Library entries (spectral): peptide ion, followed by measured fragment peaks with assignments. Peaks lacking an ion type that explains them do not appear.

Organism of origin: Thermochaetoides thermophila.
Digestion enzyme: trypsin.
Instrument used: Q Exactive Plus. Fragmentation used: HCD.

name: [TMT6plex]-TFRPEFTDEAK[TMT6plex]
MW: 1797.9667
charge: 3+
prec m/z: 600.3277
       MZ     I (%)     label
 120.0806        51    imm. F
 230.1699        96   tag ion
 331.2172        16        b1
 376.2750       100        y1
 430.7440        20     b5 2+
 447.3124        44        y2
 495.2768        27 b6-H2O 2+
 576.3598        44        y3
 594.3251        19 precursor-H2O 3+
 594.6581        24 precursor-NH3 3+
 612.3151        89     b8 2+
 617.3594        30    b3-NH3
 676.8368        27     b9 2+
 691.3802        25        y4
 792.4293        25        y5
 843.4556        30    b5-NH3
 939.4988        16        y6
//
Conf.: secure

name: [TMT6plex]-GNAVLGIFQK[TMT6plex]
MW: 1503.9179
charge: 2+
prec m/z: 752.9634
       MZ     I (%)     label
 120.0800        10    imm. F
 230.1693       100   tag ion
 287.1904        10        b1
 376.2743        68        y1
 401.2321        16        b2
 444.2746        21        a3
 472.2692        53        b3
 504.3317        23        y2
 543.3447        19        a4
 571.3375        61        b4
 651.4010        64        y3
 684.4217        42        b5
 741.4438        52        b6
 743.9564        14 precursor-H2O 2+
 744.4537        32 precursor-NH3 2+
 764.4824        15        y4
 821.5064        75        y5
 826.5341        12        a7
 854.5309        46        b7
 934.5881        70        y6
1001.5964        26        b8
1033.6519        21        y7
1104.6909         9        y8
1129.6473        18        b9
//
Conf.: secure

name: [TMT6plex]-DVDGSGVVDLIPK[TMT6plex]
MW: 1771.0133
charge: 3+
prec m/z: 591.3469
       MZ     I (%)     label
 230.1696        11   tag ion
 237.1672        13     y2 2+
 328.1864         2 internal-VDL
 345.1958         2        b1
 376.2742        18        y1
 473.3269       100        y2
 559.2912         5        b3
 586.4117         5        y3
 703.3444         5        b5
 742.3561         2    b6-H2O
 760.3641        56        b6
 814.5223         3        y5
 831.4385         4        a7
 841.4240         2    b7-H2O
 859.4341        27        b7
 958.4985         3        b8
1073.5282        47        b9
1186.6122         9       b10
//
Conf.: probable

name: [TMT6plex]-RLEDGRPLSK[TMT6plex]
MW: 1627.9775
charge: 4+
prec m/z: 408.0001
       MZ     I (%)     label
 112.0867        10 imm. R-NH3
 193.6389        11     b1 2+
 230.1696        67   tag ion
 314.7018        13     b3 2+
 319.5199        12     b6 3+
 372.2149        39     b4 2+
 376.2750        61        y1
 400.7246         9     b5 2+
 443.7861        50     y6 2+
 463.3066        85        y2
 470.2628       100 b6-NH3 2+
 482.3274        19    b2-NH3
 492.2937        64 y7-H2O 2+
 501.2989        40     y7 2+
 518.7910         8 b7-NH3 2+
 556.8157        14 y8-H2O 2+
 565.8209        18     y8 2+
 575.3323         9 b8-NH3 2+
 576.3909        15        y3
 611.3704         8    b3-NH3
 622.3635        10     y9 2+
 673.4431        35        y4
//
Conf.: secure